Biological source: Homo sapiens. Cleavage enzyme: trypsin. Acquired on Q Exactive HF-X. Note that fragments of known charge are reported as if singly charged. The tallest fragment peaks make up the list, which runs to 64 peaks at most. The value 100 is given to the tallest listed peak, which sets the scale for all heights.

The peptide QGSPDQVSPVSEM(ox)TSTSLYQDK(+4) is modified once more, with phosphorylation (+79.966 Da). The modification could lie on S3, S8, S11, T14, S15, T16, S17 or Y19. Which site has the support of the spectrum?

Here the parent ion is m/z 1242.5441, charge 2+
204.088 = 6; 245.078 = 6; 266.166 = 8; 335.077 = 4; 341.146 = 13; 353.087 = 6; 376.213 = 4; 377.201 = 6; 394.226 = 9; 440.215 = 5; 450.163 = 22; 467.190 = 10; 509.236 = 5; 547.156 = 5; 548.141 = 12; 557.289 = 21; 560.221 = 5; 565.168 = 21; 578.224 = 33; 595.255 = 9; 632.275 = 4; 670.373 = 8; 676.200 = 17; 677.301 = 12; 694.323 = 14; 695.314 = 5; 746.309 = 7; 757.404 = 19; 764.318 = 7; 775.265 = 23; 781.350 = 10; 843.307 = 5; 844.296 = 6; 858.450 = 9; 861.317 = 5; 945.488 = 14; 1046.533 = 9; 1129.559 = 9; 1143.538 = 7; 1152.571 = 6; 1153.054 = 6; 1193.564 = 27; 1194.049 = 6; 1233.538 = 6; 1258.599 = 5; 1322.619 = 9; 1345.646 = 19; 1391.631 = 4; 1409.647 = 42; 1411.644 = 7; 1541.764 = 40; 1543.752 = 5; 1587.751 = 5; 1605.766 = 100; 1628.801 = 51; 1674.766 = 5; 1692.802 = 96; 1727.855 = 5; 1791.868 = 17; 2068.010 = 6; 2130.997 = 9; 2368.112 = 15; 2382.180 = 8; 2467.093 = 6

The modification lies on S3, hence QGS(ph)PDQVSPVSEM(ox)TSTSLYQDK(+4). b5 at 565.168, y15 at 1692.802 and y16 at 1791.868: consistent with S3, not with S8. Looking at y12 at 1409.647, y14 at 1605.766 and y15 at 1692.802, the match is with S3, not with S11. Checked against y12 at 1409.647, y14 at 1605.766 and y15 at 1692.802: S3 fits, no fit for T14.

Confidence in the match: very strong
Ion assignments: [(266.166, "y2"), (394.226, "y3"), (557.289, "y4"), (670.373, "y5"), (757.404, "y6"), (858.450, "y7"), (945.488, "y8"), (1046.533, "y9"), (1193.564, "y10"), (1322.619, "y11"), (1409.647, "y12"), (1605.766, "y14"), (1692.802, "y15"), (1791.868, "y16"), (353.087, "b3"), (565.168, "b5"), (376.213, "y3-H2O"), (377.201, "y3-NH3"), (1345.646, "y12-CH4SO"), (1391.631, "y12-H2O"), (1541.764, "y14-CH4SO"), (1587.751, "y14-H2O"), (1628.801, "y15-CH4SO"), (2068.010, "y19-CH4SO"), (335.077, "b3-H2O"), (467.190, "b5-H3PO4"), (547.156, "b5-H2O"), (548.141, "b5-NH3"), (595.255, "b6-H3PO4"), (676.200, "b6-NH3"), (694.323, "b7-H3PO4"), (775.265, "b7-NH3"), (781.350, "b8-H3PO4"), (861.317, "b8-H2O"), (1233.538, "precursor-H2O++"), (341.146, "int(PDQ)"), (440.215, "int(PDQV)")]